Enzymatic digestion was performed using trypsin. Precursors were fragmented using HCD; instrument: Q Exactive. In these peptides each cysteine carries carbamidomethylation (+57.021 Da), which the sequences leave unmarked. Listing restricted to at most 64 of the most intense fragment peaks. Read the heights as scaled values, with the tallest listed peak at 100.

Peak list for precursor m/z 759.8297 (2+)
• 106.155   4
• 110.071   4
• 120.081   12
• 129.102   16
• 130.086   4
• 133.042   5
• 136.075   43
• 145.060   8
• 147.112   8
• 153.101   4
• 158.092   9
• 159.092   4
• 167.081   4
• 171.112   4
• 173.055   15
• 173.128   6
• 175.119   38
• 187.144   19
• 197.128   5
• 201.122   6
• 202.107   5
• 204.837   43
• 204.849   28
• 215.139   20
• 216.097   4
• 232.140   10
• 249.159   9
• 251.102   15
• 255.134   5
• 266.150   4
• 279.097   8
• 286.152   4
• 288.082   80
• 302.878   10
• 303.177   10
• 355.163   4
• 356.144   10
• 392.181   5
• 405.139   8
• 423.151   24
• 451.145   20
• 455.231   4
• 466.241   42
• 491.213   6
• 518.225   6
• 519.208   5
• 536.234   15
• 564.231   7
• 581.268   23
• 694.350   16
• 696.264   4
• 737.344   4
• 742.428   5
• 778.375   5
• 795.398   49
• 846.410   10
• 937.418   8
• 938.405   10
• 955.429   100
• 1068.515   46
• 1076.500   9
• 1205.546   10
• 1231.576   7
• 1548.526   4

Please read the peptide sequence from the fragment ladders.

The precursor has m/z 759.8297 and charge 2+, which gives a neutral mass of 1517.645 Da.

y series | from C-terminus | start H2O + H+ (19.018):
y1 175.119: +156.101 = R
y2 303.177: +128.058 = Q
y3 466.241: +163.064 = Y
y4 581.268: +115.027 = D
y5 694.350: +113.082 = L/I
y6 795.398: +101.048 = T
y7 955.429: +160.031 = C(+57.02)
y8 1068.515: +113.086 = L/I
y9 1231.576: +163.061 = Y
Subtract the last y ion from the whole peptide (MH+): 287.08 = a gap that this step does not resolve

b ions read from the N-terminal end; the starting point is a proton (1.007):
b2 173.055: +172.048 = perhaps D + G (order unknown)
b3 288.082: +115.027 = D
b4 451.145: +163.063 = Y
b5 564.231: +113.086 = L/I

So far the sequence reads (172.048 Da)DYLCTLDYQR, with masses in place of the unread parts. L is written for L/I.

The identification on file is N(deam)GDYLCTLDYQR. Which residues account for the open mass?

172.048 = N(deam)G (calculated 172.048)
The whole peptide comes to 1517.646 Da, against 1517.645 measured.

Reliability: 98%
Assigned peaks: 955.429 y7, 288.082 b3, 795.398 y6, 1068.515 y8, 136.075 immonium Y, 466.241 y3, 175.119 y1, 423.151 a4, 581.268 y4, 451.145 b4, 215.139 internal TL, 187.144 internal TL-CO, 694.350 y5, 173.055 b2, 536.234 a5, 251.102 internal DY-CO, 303.177 y2, 158.092 y1-NH3, 279.097 internal DY, 145.060 a2, 937.418 y7-H2O, 1231.576 y9, 564.231 b5, 392.181 internal DYL, 133.042 immonium C(cam), 197.128 internal TL-H2O, 778.375 y6-NH3, 286.152 y2-NH3